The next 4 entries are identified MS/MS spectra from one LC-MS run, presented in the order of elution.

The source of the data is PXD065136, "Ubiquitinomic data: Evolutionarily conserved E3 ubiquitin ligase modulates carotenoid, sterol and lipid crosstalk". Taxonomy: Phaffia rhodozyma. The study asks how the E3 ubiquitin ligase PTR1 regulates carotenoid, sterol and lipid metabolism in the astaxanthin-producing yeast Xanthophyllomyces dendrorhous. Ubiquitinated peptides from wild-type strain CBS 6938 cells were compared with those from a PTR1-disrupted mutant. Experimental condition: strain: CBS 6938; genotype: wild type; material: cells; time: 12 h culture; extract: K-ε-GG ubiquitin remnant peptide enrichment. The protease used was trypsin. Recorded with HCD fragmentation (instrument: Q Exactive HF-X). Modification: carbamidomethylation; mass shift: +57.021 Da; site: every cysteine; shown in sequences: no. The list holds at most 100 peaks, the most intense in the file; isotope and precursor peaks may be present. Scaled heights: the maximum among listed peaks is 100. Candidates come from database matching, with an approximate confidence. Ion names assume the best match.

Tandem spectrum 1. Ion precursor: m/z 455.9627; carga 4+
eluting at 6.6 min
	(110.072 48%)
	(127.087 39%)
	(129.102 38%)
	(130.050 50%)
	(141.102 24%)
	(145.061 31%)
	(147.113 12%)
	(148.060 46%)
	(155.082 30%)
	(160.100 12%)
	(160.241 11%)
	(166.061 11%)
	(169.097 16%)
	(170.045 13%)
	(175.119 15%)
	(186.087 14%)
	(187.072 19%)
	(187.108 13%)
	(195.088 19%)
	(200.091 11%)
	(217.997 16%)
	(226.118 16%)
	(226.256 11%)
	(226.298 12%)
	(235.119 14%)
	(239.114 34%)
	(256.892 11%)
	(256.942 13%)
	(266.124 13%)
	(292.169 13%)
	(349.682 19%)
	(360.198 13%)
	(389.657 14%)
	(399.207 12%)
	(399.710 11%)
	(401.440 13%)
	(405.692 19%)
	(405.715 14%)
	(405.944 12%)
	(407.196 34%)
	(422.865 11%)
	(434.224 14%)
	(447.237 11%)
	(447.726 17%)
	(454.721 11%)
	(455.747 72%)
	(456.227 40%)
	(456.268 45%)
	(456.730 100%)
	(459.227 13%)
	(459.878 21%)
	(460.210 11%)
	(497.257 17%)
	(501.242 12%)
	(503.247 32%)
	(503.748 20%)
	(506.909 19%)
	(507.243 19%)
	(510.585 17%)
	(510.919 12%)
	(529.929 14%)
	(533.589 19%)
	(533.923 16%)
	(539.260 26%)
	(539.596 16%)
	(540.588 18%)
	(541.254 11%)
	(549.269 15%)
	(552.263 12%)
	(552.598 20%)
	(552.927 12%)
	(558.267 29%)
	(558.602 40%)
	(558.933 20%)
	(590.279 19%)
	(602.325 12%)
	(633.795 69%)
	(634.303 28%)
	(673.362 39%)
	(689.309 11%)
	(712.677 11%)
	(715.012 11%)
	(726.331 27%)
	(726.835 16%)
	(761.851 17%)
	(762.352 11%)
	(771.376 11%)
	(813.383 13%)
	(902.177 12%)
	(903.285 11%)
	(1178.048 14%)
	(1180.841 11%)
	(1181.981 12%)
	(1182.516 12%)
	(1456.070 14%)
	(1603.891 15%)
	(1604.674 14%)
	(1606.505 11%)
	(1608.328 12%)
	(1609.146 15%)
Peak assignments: 110.072 is imm H, 145.061 is b2, 175.119 is y1, 360.198 is y3, 405.692 is y15 4+, 405.944 is y15 4+ isotope, 422.865 is y11 3+, 497.257 is y4, 503.247 is y8 2+, 503.748 is y8 2+ isotope, 540.588 is y15 3+, 590.279 is y10 2+, 633.795 is y11 2+, 634.303 is y11 2+ isotope, 689.309 is y12-NH3 2+, 726.331 is y13 2+, 726.835 is y13 2+ isotope, 761.851 is y14 2+, 762.352 is y14 2+ isotope, 771.376 is y6
Best hit: SGGPAGQSSSPHHHHQGR
Estimated probability: 0.99

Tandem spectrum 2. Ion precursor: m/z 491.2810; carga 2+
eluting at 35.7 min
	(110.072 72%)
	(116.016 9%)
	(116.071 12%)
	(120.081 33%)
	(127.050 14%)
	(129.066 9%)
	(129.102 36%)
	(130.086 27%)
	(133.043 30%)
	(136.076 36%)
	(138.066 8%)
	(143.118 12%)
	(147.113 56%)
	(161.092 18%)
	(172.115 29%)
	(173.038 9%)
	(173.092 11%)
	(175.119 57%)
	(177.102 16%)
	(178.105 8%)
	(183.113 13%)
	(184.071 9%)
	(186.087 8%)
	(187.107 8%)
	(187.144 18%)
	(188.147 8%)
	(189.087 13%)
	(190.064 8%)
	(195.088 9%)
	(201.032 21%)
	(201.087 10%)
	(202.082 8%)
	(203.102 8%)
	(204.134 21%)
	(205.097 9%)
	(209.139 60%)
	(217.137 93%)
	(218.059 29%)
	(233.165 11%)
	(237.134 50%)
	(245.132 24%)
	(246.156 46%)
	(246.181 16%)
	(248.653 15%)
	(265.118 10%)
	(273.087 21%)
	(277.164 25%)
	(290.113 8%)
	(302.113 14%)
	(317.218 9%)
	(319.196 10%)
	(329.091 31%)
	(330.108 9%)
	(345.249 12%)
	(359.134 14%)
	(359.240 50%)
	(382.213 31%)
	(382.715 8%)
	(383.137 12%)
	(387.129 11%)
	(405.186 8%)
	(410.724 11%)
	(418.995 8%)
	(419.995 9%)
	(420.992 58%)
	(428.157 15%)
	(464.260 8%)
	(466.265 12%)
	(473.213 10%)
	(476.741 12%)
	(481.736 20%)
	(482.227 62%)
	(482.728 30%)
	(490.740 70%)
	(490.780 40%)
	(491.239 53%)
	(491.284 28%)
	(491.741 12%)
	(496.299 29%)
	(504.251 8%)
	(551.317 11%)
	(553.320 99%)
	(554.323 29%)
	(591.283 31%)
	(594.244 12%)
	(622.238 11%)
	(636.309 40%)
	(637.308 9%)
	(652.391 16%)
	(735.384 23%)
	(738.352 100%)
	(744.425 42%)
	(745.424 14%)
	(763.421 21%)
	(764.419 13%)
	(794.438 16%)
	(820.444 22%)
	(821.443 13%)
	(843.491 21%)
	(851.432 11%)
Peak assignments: 110.072 is imm H, 129.102 is y1-H2O, 130.086 is y1-NH3, 147.113 is y1, 209.139 is a2, 237.134 is b2, 246.181 is y2, 345.249 is y3, 464.260 is b4, 490.780 is precursor 2+, 491.284 is precursor 2+ isotope, 504.251 is b5-NH3, 636.309 is b6, 637.308 is b6 isotope, 735.384 is b7, 744.425 is y7, 745.424 is y7 isotope, 843.491 is y8
Best hit: HVNIGDVVK via the M+1 peak
Estimated probability: 0.99

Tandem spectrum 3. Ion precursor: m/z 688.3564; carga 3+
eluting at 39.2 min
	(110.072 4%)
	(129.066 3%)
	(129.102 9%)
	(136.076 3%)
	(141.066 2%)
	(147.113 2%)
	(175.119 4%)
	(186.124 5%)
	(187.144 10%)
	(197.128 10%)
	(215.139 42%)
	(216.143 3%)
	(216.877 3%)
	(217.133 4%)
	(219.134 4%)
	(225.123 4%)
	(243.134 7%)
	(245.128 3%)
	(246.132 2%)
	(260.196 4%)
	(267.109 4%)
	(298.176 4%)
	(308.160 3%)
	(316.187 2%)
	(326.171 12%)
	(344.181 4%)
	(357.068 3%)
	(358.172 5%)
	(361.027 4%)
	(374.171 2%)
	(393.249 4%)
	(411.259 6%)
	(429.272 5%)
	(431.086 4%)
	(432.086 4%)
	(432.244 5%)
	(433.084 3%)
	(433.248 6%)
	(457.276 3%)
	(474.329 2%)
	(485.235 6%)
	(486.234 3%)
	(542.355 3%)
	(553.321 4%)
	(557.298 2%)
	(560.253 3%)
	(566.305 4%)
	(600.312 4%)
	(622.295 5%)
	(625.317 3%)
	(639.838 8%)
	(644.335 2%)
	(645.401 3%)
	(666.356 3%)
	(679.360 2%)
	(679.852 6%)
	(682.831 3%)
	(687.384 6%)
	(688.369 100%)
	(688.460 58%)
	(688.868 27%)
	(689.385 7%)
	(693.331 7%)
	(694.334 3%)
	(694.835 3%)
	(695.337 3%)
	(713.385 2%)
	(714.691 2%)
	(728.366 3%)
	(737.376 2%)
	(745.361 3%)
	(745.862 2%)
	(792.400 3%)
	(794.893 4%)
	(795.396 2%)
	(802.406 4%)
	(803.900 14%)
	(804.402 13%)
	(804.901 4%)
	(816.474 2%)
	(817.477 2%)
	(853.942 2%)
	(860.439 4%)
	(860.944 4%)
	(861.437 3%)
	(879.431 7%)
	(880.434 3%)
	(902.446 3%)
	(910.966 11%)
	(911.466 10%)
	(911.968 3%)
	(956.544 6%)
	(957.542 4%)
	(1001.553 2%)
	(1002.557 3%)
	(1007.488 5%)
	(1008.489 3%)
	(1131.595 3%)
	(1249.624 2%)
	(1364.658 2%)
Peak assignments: 110.072 is imm H, 129.066 is internal-GA, 215.139 is a2, 216.143 is a2 isotope, 219.134 is y2, 225.123 is b2-H2O, 243.134 is b2, 267.109 is internal-HE, 316.187 is a3, 326.171 is b3-H2O, 344.181 is b3, 358.172 is internal-K[GG]D, 457.276 is internal-TIK[GG], 485.235 is y4, 486.234 is internal-DK[GG]GA, 557.298 is b8 2+, 600.312 is internal-K[GG]DK[GG], 622.295 is y5, 625.317 is y11 2+, 682.831 is y12 2+, 693.331 is y6, 694.334 is y6 isotope, 695.337 is y6 2nd isotope, 792.400 is y7, 794.893 is y13-H2O 2+, 795.396 is y13-H2O 2+ isotope, 803.900 is y13 2+, 804.402 is y13 2+ isotope, 804.901 is y13 2+ 2nd isotope, 860.439 is y14 2+, 860.944 is y14 2+ isotope, 879.431 is y8, 880.434 is y8 isotope, 902.446 is y15-NH3 2+, 910.966 is y15 2+, 911.466 is y15 2+ isotope, 911.968 is y15 2+ 2nd isotope, 1007.488 is y10, 1008.489 is y10 isotope, 1249.624 is y11, 1364.658 is y12
Best hit: EITIK[GG]DK[GG]GASVAHHETV
Estimated probability: 0.90

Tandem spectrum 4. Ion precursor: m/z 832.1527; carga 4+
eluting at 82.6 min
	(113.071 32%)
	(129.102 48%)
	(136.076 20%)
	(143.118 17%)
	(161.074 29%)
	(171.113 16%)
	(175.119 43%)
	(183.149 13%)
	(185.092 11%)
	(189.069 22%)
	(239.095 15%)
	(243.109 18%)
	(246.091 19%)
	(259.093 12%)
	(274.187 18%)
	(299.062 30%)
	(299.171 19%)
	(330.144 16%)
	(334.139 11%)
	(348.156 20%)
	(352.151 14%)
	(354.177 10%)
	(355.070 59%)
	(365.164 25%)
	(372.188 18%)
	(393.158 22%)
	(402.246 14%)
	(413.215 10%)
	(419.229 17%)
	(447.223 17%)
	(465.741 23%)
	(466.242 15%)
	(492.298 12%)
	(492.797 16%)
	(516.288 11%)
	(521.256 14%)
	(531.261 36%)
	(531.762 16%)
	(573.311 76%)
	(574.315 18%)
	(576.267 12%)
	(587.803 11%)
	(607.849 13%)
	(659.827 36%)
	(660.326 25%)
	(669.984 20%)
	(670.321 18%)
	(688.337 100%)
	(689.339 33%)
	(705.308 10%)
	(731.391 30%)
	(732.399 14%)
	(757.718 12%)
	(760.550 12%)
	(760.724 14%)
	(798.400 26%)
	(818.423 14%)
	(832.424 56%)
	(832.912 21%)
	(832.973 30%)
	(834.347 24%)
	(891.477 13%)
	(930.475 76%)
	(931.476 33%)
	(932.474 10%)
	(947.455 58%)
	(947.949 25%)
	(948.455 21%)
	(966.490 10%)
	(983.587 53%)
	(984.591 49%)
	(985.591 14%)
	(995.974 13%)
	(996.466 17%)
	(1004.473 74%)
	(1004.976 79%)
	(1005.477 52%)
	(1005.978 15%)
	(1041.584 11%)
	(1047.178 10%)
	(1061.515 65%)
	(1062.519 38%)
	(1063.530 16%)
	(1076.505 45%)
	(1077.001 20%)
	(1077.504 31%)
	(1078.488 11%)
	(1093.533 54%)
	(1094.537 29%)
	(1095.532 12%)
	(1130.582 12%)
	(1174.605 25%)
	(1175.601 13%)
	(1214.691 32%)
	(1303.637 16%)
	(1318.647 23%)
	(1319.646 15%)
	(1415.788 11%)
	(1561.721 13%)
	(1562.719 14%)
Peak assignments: 136.076 is imm Y, 161.074 is a2, 175.119 is y1, 185.092 is internal-PS, 189.069 is b2, 243.109 is internal-NQ, 246.091 is b3, 259.093 is internal-EE, 274.187 is y2, 330.144 is internal-PSY-H2O, 348.156 is internal-PSY, 354.177 is internal-EK[GG]-H2O, 365.164 is a4, 372.188 is internal-EK[GG], 393.158 is b4, 402.246 is y3, 447.223 is internal-PSYV, 465.741 is y7 2+, 466.242 is y7 2+ isotope, 516.288 is y4, 521.256 is b5, 531.261 is y8 2+, 531.762 is y8 2+ isotope, 573.311 is y5, 574.315 is y5 isotope, 576.267 is internal-PSYVE, 587.803 is y9 2+, 659.827 is b11 2+, 660.326 is b11 2+ isotope, 669.984 is y16 3+, 670.321 is y16 3+ isotope, 688.337 is y6, 689.339 is y6 isotope, 705.308 is internal-PSYVEE, 731.391 is b7, 732.399 is b7 isotope, 798.400 is internal-PISEEK[GG], 818.423 is b8, 930.475 is y7, 931.476 is y7 isotope, 932.474 is y7 2nd isotope, 1004.473 is y16 2+, 1004.976 is y16 2+ isotope, 1005.477 is y16 2+ 2nd isotope, 1005.978 is y16 2+ 3rd isotope, 1061.515 is y8, 1062.519 is y8 isotope, 1063.530 is y8 2nd isotope, 1076.505 is b10, 1077.504 is b10 isotope, 1174.605 is y9, 1175.601 is y9 isotope, 1303.637 is y10, 1318.647 is b11, 1319.646 is b11 isotope, 1561.721 is y12, 1562.719 is y12 isotope
Best hit: GMGFKPISEEK[GG]PSYVEEEIMK[GG]DGNQVR
Estimated probability: 0.90